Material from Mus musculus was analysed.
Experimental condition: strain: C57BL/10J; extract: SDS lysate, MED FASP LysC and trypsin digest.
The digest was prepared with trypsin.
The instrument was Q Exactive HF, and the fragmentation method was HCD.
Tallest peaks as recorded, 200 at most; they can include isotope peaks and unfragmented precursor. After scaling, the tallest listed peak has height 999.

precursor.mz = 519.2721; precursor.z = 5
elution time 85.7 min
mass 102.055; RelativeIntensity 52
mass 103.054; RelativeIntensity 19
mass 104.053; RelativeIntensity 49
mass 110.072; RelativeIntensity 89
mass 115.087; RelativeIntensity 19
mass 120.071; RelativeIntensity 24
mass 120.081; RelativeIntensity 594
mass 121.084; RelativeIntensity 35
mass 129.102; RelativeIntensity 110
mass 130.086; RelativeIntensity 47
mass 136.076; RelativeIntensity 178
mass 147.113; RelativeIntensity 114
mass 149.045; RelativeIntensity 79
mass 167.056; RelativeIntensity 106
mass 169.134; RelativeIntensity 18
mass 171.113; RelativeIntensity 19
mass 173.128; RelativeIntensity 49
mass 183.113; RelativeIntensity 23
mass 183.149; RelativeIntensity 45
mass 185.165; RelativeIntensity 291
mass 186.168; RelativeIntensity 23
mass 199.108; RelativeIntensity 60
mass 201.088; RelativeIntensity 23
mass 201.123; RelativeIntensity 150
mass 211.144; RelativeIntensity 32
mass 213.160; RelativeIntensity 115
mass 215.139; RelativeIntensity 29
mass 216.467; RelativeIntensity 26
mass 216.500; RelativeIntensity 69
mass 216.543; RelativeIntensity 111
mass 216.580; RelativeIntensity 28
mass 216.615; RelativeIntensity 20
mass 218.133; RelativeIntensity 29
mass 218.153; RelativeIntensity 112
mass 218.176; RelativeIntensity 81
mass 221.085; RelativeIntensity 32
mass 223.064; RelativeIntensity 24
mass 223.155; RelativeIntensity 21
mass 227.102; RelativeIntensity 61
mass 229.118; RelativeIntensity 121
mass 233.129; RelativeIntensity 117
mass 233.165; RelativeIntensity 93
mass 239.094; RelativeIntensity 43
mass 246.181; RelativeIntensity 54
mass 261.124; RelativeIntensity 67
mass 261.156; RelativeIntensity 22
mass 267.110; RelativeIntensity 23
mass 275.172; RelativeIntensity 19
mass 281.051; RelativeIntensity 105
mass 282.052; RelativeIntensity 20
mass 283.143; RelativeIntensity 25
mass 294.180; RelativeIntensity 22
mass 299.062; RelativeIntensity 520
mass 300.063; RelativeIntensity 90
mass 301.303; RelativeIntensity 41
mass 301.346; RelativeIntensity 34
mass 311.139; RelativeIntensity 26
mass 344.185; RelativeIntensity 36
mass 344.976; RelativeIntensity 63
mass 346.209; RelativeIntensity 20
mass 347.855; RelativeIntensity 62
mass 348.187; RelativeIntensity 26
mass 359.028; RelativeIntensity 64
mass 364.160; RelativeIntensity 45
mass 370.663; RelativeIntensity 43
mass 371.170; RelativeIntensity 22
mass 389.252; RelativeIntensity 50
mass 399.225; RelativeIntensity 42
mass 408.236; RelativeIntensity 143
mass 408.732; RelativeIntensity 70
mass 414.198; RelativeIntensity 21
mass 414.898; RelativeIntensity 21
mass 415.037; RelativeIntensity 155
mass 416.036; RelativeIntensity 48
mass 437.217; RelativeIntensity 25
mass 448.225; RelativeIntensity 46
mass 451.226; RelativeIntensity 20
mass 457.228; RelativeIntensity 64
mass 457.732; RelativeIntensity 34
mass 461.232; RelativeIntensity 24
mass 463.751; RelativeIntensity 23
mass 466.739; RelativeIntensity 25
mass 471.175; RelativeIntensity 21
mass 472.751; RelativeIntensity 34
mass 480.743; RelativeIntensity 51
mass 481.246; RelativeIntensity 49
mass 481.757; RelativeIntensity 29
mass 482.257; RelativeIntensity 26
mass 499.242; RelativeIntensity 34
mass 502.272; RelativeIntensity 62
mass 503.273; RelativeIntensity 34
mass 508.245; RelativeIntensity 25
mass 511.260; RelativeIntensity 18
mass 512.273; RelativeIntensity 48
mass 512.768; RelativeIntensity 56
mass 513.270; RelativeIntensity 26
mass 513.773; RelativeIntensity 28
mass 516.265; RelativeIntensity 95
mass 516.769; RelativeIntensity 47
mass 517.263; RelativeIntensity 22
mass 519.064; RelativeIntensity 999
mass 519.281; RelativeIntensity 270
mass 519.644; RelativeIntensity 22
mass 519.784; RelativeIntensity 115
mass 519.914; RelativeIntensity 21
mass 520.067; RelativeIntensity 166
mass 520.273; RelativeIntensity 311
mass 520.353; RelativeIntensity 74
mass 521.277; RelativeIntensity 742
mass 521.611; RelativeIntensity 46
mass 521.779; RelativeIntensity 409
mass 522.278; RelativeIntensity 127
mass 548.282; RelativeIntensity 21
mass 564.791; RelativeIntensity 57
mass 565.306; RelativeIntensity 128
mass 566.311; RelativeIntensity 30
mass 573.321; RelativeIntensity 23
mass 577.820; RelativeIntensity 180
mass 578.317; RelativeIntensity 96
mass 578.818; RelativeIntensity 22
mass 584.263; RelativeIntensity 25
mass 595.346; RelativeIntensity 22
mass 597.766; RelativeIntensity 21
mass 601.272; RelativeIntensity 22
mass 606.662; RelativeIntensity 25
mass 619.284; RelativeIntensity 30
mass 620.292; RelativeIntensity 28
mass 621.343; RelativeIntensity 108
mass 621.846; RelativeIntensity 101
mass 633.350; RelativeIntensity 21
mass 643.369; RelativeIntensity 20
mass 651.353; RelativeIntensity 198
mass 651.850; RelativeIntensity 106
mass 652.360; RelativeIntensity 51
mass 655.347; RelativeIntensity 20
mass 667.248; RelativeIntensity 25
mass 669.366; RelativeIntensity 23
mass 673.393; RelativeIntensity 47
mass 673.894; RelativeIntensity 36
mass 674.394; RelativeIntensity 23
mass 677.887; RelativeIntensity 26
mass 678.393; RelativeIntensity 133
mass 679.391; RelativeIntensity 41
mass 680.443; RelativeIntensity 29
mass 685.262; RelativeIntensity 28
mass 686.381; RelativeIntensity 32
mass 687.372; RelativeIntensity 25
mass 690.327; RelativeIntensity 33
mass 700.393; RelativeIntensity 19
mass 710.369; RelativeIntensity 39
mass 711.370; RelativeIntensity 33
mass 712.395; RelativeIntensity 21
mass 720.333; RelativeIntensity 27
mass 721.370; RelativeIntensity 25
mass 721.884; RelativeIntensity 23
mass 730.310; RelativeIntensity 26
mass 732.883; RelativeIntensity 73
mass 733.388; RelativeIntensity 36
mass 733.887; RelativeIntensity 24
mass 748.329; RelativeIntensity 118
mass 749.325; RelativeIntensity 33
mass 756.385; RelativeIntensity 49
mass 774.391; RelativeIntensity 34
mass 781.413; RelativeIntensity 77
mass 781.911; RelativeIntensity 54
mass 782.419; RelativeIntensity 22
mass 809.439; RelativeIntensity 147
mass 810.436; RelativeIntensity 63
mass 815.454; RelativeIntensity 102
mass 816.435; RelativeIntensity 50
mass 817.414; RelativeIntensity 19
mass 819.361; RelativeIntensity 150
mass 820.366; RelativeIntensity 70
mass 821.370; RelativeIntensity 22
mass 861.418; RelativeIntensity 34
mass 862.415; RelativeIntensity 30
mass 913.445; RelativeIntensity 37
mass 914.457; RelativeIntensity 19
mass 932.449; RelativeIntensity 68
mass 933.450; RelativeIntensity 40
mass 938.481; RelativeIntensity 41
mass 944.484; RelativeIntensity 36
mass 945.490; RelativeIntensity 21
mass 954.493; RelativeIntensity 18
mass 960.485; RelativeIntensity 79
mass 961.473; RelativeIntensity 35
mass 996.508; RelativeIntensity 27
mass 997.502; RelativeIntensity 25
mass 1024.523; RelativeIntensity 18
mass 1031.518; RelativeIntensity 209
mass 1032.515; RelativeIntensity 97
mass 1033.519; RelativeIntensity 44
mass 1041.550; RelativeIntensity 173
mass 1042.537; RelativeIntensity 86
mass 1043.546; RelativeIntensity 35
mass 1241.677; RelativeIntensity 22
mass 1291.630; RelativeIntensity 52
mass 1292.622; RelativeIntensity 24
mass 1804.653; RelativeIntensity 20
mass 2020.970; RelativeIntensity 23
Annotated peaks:
102.055: imm. E
104.053: imm. M
110.072: imm. H
120.081: imm. F
121.084: imm. F iso1
129.102: y1-H2O
130.086: y1-NH3
136.076: imm. Y
147.113: y1
183.149: internal LP-CO
185.165: a2
186.168: a2 iso1
199.108: internal PE-CO
201.088: internal EA
211.144: internal LP
213.160: b2
227.102: internal PE
233.129: internal PY-CO
261.124: internal PY
267.110: internal EH
283.143: internal YF-CO
311.139: internal YF
347.855: y8 3+
348.187: y8 3+ iso1
364.160: internal PEH
399.225: y6-H2O 2+
408.236: y6 2+
463.751: y7-H2O 2+
472.751: y7 2+
480.743: b8 2+
481.246: b8 2+ iso1
512.273: y8-H2O 2+
512.768: y8-NH3 2+
513.270: y8-NH3 2+ iso1
513.773: y8-NH3 2+ iso2
516.265: b9 2+
516.769: b9 2+ iso1
521.277: y8 2+
521.779: y8 2+ iso1
522.278: y8 2+ iso2
548.282: y4-NH3
564.791: b10 2+
565.306: y4
566.311: y4 iso1
577.820: y9 2+
578.317: y9 2+ iso1
578.818: y9 2+ iso2
651.353: y10 2+
651.850: y10 2+ iso1
678.393: y5
679.391: y5 iso1
700.393: b6
732.883: y11 2+
733.388: y11 2+ iso1
733.887: y11 2+ iso2
781.413: y12 2+
781.911: y12 2+ iso1
782.419: y12 2+ iso2
815.454: y6
944.484: y7
945.490: y7 iso1
960.485: b8
1024.523: y8-NH3
1031.518: b9
1032.515: b9 iso1
1033.519: b9 iso2
1041.550: y8
1291.630: b11
1292.622: b11 iso1
Interpretation: VIETRTMEAPYFLPEHIFRDK, very strong
Mods: none
Calculated monoisotopic mass: 2591.3206 Da
Protein match: Protein EFR3 homolog A (Efr3a, Q8BG67)
Protein positions: 622-642
Protein's organism: Mus musculus
Observed mass: 2591.324 Da